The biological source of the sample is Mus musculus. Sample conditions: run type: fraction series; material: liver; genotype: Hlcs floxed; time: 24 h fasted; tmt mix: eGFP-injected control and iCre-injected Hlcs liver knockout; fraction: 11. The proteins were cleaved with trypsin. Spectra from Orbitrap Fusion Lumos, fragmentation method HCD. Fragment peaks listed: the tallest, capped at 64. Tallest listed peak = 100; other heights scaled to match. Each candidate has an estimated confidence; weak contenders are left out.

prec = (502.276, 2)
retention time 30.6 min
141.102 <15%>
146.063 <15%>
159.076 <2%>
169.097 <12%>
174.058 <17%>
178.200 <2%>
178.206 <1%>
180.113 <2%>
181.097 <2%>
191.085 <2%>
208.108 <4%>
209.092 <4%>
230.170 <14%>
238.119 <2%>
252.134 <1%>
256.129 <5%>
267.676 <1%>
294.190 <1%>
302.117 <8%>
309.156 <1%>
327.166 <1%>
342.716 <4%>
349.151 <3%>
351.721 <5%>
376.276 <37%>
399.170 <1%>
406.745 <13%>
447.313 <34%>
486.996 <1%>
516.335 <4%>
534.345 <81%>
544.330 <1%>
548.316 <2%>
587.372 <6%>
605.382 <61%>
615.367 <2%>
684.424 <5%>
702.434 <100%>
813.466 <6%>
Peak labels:
141.102 internal PA-28
146.063 a1
159.076 internal AS
169.097 internal PA
174.058 b1
230.170 cleaved tag
238.119 internal PAS-18
256.129 internal PAS
294.190 y4-18^2+
302.117 b2
327.166 internal PASA
342.716 y5-18^2+
351.721 y5^2+
376.276 y1
399.170 b3
406.745 y6-18^2+
447.313 y2
516.335 y3-18
534.345 y3
587.372 y4-18
605.382 y4
684.424 y5-18
702.434 y5
813.466 y6-17
Peptide call: (+42.01)-MQPASAK(+229.16), probability 99%
PTMs: acetylation on the N-terminus and a TMT 6/10/11-plex tag on K7 | Molecular formula: C40[13C]4H75N10[15N]O13S | Backbone bonds with an ion: 6 of 6 | Species: Mus musculus